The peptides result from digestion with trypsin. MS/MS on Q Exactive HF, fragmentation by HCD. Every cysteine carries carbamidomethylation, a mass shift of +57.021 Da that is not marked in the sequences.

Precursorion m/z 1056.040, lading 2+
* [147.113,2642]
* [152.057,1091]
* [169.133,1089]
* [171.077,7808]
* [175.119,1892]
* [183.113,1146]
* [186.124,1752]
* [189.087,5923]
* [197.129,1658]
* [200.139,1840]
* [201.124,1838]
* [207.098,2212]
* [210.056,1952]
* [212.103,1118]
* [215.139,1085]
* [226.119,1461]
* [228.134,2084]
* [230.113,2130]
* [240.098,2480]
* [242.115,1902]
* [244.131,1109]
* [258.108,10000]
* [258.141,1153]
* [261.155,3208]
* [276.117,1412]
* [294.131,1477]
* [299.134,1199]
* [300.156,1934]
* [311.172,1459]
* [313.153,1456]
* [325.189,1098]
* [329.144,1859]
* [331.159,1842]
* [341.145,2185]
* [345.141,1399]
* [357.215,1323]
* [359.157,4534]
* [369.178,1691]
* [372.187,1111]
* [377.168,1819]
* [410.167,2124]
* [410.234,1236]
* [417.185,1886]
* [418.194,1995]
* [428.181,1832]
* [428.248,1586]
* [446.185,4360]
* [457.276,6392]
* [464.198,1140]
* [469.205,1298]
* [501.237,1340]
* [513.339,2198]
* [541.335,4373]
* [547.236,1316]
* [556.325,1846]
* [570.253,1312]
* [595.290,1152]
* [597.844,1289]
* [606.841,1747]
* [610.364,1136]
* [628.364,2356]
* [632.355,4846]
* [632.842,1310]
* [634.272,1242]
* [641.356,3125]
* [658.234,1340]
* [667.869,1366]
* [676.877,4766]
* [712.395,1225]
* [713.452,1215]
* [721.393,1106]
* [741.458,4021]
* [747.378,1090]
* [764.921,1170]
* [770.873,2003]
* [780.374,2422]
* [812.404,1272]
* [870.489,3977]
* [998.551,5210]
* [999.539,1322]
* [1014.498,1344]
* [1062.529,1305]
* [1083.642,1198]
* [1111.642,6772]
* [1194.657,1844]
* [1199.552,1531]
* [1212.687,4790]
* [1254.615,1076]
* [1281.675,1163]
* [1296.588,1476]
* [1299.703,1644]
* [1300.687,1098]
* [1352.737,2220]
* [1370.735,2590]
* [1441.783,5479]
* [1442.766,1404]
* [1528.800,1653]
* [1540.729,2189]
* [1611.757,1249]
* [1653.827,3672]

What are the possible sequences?
KLDALSIEQLTSAASTSTSST [0.99]

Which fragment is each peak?
1111.64 [b10], 189.09 [y2-H2O], 1441.78 [b14], 998.55 [b9], 1212.69 [b11], 676.88 [b13-H2O++], 541.34 [b5], 741.46 [b7], 870.49 [b8], 641.36 [b12-H2O++], 1370.74 [b13], 628.36 [b6], 1352.74 [b13-H2O], 207.10 [y2], 513.34 [a5], 230.11 [SAA internal], 300.16 [LDA internal], 556.33 [b10++], 1194.66 [b11-H2O], 331.16 [TSAA internal], 377.17 [y4-H2O], 606.84 [b11++], 1528.80 [b15], 1299.70 [b12], 428.25 [b4], 294.13 [y3], 276.12 [y3-H2O], 357.22 [b3], 597.84 [b11-H2O++], 410.23 [b4-H2O], 712.40 [b14-H2O++], 713.45 [a7], 1083.64 [a10], 764.92 [b15++], 464.20 [y5-H2O], 610.36 [b6-H2O], 212.10 [SAA-H2O internal], 721.39 [b14++]

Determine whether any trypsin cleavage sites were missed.
1 missed, following K1.

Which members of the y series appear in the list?
y2 and y3.